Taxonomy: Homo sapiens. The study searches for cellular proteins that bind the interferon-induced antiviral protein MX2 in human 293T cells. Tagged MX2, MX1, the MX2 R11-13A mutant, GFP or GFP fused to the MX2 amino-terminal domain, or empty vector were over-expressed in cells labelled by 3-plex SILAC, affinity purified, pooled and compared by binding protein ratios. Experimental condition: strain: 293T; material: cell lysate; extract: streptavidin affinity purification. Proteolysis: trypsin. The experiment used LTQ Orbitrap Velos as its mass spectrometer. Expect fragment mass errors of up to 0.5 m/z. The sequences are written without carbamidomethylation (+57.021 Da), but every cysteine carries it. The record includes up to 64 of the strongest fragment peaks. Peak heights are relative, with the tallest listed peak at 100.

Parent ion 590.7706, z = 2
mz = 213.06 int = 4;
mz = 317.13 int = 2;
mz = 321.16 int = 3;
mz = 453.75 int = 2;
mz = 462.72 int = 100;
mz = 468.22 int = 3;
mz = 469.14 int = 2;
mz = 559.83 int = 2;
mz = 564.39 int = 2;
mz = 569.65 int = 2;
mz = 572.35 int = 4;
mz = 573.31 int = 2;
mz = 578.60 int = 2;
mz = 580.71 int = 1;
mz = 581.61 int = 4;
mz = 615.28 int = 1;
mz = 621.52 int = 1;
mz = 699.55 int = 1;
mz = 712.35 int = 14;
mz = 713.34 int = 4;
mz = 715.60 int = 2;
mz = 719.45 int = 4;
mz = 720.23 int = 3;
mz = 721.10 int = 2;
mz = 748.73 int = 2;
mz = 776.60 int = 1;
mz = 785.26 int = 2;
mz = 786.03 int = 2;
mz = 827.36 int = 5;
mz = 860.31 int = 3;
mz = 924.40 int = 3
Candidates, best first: not identified